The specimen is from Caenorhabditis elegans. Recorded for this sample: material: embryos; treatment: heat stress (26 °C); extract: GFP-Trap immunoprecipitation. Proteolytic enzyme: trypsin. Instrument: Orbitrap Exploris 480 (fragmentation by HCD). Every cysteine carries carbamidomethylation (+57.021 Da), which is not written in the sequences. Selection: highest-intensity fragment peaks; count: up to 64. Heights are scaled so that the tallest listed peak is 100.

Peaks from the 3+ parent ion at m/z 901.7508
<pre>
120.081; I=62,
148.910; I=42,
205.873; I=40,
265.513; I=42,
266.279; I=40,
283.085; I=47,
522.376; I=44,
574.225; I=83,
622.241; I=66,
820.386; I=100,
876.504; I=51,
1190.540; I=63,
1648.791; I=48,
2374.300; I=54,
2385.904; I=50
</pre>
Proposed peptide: AQENMPAPEVFEGINQQVVEDACK [uncertain, 60%]
Precursor neutral mass: 2702.231 Da
Marked peaks:
622.24 y5
820.39 y7
1190.54 y10
574.23 b5
120.08 immonium F